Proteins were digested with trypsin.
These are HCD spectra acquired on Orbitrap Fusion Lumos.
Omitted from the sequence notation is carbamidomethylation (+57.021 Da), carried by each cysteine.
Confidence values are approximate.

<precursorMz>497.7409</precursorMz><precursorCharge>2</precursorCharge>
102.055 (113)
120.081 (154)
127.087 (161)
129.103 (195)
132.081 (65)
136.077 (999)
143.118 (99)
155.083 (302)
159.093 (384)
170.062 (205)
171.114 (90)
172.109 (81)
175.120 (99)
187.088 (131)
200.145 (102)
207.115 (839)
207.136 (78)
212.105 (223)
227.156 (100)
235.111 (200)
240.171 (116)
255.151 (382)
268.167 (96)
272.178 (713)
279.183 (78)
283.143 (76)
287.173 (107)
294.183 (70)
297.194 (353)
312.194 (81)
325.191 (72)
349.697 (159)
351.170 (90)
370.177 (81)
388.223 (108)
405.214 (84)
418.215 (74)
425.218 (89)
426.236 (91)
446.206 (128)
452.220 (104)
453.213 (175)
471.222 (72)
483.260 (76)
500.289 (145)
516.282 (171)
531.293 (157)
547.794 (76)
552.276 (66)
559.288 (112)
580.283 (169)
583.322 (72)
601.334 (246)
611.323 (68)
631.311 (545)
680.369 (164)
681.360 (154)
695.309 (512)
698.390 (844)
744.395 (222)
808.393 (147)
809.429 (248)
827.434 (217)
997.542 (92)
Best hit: WIDGATM[+15.9949]GK (confident)
Calculated mass: 993.4590 Da; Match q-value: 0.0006; Neutral mass: 993.467 Da
Labelled peaks:
272.178: a2
631.311: y7-CH4SO
695.309: y7
159.093: immonium W
744.395: y8-CH4SO
129.103: y1-H2O
516.282: y6-CH4SO
580.283: y6
808.393: y8
388.223: y4-CH4SO
287.173: y3-CH4SO
452.220: y4
351.170: y3